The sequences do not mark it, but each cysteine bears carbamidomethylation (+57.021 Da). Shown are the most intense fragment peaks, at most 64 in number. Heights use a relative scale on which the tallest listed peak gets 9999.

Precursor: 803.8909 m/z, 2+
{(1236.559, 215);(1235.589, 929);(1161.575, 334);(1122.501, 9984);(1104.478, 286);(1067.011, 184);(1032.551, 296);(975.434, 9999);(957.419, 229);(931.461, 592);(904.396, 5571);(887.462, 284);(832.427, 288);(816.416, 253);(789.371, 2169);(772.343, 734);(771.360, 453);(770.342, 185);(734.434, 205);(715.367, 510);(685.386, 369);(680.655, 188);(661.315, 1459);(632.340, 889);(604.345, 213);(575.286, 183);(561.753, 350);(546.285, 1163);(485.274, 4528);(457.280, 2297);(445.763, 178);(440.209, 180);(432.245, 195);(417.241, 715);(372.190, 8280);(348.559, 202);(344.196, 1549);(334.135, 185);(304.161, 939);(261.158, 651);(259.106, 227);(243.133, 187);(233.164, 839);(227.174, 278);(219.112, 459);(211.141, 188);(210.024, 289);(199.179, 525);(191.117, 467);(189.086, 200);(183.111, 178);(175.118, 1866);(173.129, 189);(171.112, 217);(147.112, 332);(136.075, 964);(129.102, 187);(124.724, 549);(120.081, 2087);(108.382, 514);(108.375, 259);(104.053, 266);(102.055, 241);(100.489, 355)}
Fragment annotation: y1 +R at 175.118 | y2 +E at 304.161 | y3 +L at 417.241 | y4 +E at 546.285 | y5 +D at 661.315 | y6 +Q at 789.371 | y7 +D at 904.396 | y8 +A at 975.434 | y9 +F at 1122.501 | y9²⁺ at 561.753 | y10 +L at 1235.589 | b2 +(-17.03)-QF at 259.106 | b3 +L at 372.190 | b4 +L at 485.274 | b5 +F at 632.340 | y6-H2O at 771.360 | y6-NH3 at 772.343 | y8-H2O at 957.419 | a3 at 344.196 | a4 at 457.280 | a5 at 604.345 | internal FA-CO at 191.117 | internal LL-CO at 199.179 | internal FA at 219.112 | internal LL at 227.174 | internal FL-CO at 233.164 | internal EL at 243.133 | internal FL at 261.158 | immonium E at 102.055 | immonium F at 120.081
Leading candidate: (-17.03)-QFLLFADQDELER [0.99]
PTMs: cyclisation to pyroglutamate on the N-terminus; Error: -0.1 ppm; Intensity explained: 86%; Backbone bonds with an ion: 11 of 12

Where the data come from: The sample comes from Marchantia polymorpha. Conditions of this sample: run type: fraction series; material: thallus with rhizoids; pooled conditions: Tak-1, Tak-2, Mpfer-1, Mpmri-1; extract: strong cation exchange fractionation; fraction: SCX fraction 5. The peptides result from digestion with trypsin. Spectra were recorded on Q Exactive Plus using HCD fragmentation.